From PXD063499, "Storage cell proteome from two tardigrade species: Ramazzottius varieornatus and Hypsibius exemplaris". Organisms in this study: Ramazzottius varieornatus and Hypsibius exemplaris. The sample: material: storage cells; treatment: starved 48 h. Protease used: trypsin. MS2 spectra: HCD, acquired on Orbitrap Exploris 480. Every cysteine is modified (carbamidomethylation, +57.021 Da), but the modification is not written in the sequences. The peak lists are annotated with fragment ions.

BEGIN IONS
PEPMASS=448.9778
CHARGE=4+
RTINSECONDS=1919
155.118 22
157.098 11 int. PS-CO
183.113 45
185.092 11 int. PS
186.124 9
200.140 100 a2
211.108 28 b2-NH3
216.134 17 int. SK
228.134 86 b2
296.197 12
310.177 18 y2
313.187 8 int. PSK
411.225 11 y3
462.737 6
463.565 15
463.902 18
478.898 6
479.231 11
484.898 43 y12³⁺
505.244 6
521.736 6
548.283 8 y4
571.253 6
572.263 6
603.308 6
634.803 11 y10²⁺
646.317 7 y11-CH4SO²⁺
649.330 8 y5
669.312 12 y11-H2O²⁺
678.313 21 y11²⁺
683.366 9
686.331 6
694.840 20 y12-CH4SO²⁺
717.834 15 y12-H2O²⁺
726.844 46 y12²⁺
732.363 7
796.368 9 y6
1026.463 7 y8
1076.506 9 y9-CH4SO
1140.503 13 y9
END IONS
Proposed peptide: LNIPSKNTEM(ox)THTYK (0.99)
Mods: oxidation on M10
Elemental formula: C77H125N21O26S
Calculated mass: 1791.8825 Da
Mass error: -0.2 ppm
Bonds covered: 11 of 14
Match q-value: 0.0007
Protein match: SAHS6 (RvY_02421-1, A0A1D1UJP0)
Order taken from the database: L1-N2, T8-E9, Y14-K15